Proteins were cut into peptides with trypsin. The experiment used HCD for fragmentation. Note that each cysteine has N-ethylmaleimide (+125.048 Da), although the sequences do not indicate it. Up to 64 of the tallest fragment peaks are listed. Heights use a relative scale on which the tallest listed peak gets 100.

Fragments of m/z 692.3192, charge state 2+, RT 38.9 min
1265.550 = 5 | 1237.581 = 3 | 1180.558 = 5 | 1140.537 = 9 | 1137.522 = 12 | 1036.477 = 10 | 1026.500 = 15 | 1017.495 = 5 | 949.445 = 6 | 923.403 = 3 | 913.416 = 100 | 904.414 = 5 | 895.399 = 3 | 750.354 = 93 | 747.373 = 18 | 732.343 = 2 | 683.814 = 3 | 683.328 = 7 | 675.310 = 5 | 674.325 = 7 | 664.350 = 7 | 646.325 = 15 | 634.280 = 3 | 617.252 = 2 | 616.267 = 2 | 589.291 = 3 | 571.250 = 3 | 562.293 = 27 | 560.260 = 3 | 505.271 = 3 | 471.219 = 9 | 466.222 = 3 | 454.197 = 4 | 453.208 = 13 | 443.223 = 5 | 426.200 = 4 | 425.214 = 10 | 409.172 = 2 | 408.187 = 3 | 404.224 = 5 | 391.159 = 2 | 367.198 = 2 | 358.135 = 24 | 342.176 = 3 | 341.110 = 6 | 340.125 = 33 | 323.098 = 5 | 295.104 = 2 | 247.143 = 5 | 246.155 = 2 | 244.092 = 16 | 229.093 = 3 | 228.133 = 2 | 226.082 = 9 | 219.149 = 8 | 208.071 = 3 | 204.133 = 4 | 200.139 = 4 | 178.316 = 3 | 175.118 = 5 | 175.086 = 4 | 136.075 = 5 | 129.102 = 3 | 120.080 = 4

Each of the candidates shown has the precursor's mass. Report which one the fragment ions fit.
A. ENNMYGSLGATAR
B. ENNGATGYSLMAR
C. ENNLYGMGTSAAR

ENNLYGMGTSAAR, candidate C.

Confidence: 0.99
Fragment assignments:
136.075: imm Y
175.118: y(1)
200.139: internal NL-CO
226.082: b(2)-H2O
228.133: internal NL
229.093: internal NN
244.092: b(2)
246.155: y(2)
340.125: b(3)-H2O
341.110: b(3)-NH3
342.176: internal NNL
358.135: b(3)
404.224: y(4)
443.223: a(4)
453.208: b(4)-H2O
471.219: b(4)
505.271: y(5)
562.293: y(6)
616.267: b(5)-H2O
617.252: b(5)-NH3
634.280: b(5)
732.343: y(8)-H2O
750.354: y(8)
895.399: y(9)-H2O
913.416: y(9)
1026.500: y(10)
1140.537: y(11)